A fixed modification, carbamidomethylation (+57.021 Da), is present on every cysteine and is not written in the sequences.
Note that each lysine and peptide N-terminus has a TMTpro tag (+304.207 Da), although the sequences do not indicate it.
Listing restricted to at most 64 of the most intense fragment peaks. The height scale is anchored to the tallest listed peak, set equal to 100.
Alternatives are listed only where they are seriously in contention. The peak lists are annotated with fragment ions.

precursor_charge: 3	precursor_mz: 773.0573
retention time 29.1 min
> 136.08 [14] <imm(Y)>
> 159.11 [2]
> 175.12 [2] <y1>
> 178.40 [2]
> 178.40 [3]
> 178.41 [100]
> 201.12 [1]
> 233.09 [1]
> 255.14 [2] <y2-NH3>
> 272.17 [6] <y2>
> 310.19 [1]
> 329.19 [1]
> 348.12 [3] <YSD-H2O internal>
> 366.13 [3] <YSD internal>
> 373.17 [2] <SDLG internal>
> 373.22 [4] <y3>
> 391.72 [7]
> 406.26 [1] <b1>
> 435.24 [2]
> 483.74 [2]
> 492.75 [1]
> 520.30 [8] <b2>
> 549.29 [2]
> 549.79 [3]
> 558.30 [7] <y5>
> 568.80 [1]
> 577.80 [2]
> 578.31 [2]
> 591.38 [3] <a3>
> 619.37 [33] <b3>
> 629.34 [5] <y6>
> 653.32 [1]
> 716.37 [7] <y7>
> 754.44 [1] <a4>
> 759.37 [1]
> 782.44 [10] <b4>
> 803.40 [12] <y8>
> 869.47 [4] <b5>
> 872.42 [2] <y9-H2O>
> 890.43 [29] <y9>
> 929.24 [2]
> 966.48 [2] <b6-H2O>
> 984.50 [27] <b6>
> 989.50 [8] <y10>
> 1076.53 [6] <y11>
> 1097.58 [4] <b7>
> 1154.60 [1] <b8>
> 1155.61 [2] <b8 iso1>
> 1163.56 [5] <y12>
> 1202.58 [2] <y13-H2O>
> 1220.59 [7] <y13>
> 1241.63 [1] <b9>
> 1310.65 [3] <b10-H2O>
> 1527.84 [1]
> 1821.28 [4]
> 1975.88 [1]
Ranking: {"TNVYSDLGSSVSSSAGQTPR": "secure"}
Mods: only the fixed ones | Formula: C90[13C]7H158N26[15N]2O37 | Calculated mass: 2316.1518 Da | Matched intensity: 60% | Backbone bonds with an ion: 18 of 19 | Protein match: Rab11 family-interacting protein 4 (RAB11FIP4, Q86YS3) | Taxon: Homo sapiens | Measured neutral mass: 2316.150 Da

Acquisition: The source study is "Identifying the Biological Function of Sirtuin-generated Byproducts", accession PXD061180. Source organism: Homo sapiens. Experimental condition: strain: HCT116; material: cell lysate; extract: soluble fraction after 48-58 °C heat gradient; multiplexed treatments: water control, O-acetyl-ADP-ribose, ADP-ribose, nicotinamide, NAD, AMP (1 mM each). Proteolytic enzyme: trypsin. Acquisition: HCD on Orbitrap Fusion Lumos.